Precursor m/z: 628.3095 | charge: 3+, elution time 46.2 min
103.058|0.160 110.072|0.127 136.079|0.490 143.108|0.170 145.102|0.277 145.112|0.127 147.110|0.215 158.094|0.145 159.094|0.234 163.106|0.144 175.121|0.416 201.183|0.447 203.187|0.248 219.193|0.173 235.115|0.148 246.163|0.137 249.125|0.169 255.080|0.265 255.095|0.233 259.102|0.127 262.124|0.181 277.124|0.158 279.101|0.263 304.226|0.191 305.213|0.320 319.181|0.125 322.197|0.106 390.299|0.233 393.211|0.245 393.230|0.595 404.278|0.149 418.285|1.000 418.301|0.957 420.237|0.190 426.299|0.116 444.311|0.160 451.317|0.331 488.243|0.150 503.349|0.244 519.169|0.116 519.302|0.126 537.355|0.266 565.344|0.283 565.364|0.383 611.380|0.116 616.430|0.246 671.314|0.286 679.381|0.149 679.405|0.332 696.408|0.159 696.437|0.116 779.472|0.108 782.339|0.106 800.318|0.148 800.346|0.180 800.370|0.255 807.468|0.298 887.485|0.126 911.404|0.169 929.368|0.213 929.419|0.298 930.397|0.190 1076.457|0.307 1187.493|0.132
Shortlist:
  (itraq8)-LFNQFEEYDFAR | 0.99
Precursor error: -7.3 ppm
Order taken from the database: F5-E6, Y8-D9, F10-A11
Labelled peaks: 136.08: immonium Y, 158.09: y1-NH3, 175.12: y1, 305.21: intact tag, 390.30: a1, 393.23: y3, 418.30: b1, 565.36: b2, 671.31: y5, 679.41: b3, 779.47: a4, 782.34: y6-H2O, 800.35: y6, 807.47: b4, 911.40: y7-H2O, 1076.46: y8, 1187.49: y9-NH3

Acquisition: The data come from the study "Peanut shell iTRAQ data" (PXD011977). Derived from Arachis hypogaea. Conditions of this sample: run type: fraction series; material: shell; extract: high-pH reversed-phase peptide fraction; itraq channels: mixed treatment conditions. Proteins were subjected to digestion with trypsin. MS instrument: TripleTOF 5600.